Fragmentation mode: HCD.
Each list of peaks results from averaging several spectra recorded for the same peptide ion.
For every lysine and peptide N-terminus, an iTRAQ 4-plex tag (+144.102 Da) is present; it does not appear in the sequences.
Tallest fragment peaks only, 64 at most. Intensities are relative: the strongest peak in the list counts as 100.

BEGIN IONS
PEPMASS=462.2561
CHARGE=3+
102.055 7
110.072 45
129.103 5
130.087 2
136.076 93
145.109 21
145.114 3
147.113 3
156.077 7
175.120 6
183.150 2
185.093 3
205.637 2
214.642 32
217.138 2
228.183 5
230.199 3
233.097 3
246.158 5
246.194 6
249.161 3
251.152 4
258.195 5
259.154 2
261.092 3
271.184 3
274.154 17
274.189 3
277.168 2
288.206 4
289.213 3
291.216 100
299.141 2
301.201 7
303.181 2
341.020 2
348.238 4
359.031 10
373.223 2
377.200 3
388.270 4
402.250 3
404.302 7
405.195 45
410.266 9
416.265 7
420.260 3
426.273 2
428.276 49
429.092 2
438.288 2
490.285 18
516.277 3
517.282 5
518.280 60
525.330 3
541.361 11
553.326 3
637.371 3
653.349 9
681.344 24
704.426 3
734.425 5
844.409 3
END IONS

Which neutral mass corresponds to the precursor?
Computed: 1383.746 Da. Method: (m/z − 1.00728) × 3.

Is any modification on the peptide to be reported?
None to report.

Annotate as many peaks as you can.
102.06 is imm E | 110.07 is imm H | 136.08 is imm Y | 145.11 is intact tag | 214.64 is y2^2 | 246.16 is a1 | 251.15 is internal LH | 271.18 is y3^2 | 274.15 is b1 | 274.19 is y1-17 | 291.22 is y1 | 377.20 is a2 | 405.20 is b2 | 410.27 is y2-18 | 428.28 is y2 | 490.29 is a3 | 518.28 is b3 | 541.36 is y3 | 653.35 is a4 | 681.34 is b4 | 704.43 is y4 | 844.41 is b5

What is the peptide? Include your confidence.
1) EMIYYLHK - almost certain